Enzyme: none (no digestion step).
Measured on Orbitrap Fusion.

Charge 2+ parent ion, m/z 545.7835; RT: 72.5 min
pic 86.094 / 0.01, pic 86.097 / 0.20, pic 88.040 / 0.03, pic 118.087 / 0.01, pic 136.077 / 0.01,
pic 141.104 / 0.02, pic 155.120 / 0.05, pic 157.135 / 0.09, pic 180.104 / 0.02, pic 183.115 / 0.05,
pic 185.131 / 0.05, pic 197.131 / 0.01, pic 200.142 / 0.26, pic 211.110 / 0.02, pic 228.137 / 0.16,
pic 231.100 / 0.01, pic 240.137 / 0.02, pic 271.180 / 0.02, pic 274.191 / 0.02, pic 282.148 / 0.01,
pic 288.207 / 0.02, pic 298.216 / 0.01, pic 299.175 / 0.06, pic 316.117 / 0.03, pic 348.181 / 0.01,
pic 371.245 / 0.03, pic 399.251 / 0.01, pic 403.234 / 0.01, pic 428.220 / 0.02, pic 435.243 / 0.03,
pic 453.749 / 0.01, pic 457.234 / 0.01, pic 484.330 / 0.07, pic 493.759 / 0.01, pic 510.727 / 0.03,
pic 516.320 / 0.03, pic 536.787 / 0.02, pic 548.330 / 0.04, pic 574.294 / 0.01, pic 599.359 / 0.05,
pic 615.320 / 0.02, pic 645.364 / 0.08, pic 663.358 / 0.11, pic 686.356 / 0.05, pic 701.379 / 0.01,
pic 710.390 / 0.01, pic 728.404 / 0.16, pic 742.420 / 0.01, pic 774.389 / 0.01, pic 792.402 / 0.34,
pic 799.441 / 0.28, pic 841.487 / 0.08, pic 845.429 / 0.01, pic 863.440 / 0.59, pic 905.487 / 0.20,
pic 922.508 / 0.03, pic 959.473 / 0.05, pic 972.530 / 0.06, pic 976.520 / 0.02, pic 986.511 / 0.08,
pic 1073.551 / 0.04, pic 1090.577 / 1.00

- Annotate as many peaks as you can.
  288.207 → y2 +RL
435.243 → y3 +M[Oxidation]
548.330 → y4 +I
663.358 → y5 +D
792.402 → y6 +E
863.440 → y7 +A
976.520 → y8 +L
228.137 → b2 +NL
299.175 → b3 +A
428.220 → b4 +E
959.473 → b8
371.245 → y3-CH4SO
484.330 → y4-CH4SO
599.359 → y5-CH4SO
728.404 → y6-CH4SO
774.389 → y6-H2O
799.441 → y7-CH4SO
845.429 → y7-H2O
211.110 → b2-NH3
282.148 → b3-NH3
200.142 → a2
271.180 → a3
536.787 → parent-H2O++
1090.577 → parent
157.135 → internal LA-CO
185.131 → internal LA
316.117 → internal AED
86.097 → Imm-L/I
88.040 → Imm-D

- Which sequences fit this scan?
  NLAEDIM[Oxidation]RL (99%)

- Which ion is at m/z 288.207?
  The peak at m/z 288.207 belongs to y2, i.e. the last 2 residues (RL), charge 1+.